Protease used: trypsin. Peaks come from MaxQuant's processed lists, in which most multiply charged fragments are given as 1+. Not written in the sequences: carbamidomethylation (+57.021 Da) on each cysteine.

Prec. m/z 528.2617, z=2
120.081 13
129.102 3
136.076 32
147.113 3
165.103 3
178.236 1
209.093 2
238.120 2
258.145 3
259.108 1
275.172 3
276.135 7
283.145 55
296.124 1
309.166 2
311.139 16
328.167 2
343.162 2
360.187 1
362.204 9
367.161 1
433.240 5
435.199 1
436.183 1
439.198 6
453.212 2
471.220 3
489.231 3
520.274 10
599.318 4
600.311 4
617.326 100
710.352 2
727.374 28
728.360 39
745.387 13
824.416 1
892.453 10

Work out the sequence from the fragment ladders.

Neutral mass 1054.509 Da (precursor m/z 528.2617, 2+).

y series, C-terminal residue first, counted from water plus a proton (19.018):
y1 147.113: +128.095 = K
y2 275.172: +128.059 = Q
y3 362.204: +87.032 = S
y4 433.240: +71.036 = A
y5 520.274: +87.034 = S
y6 617.326: +97.052 = P
y7 745.387: +128.061 = Q
y8 892.453: +147.066 = F
Final y -> MH+: 163.06 = Y

Take a proton (1.007) as the start and read the b series from the N-terminus:
b2 311.139: +310.132 = a gap that may be F + Y (this step gives no order)
b3 439.198: +128.059 = Q

The peptide comes out as YFQPSASQK, calculated mass 1054.508 Da.

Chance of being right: 99%
Fragment annotation:
147.113 y1
275.172 y2
362.204 y3
433.240 y4
520.274 y5
617.326 y6
309.166 y6++
745.387 y7
892.453 y8
311.139 b2
439.198 b3
129.102 y1-H2O
258.145 y2-NH3
599.318 y6-H2O
727.374 y7-H2O
728.360 y7-NH3
283.145 a2
276.135 internal FQ
343.162 internal PSAS
471.220 internal PSASQ
120.081 F immonium
136.076 Y immonium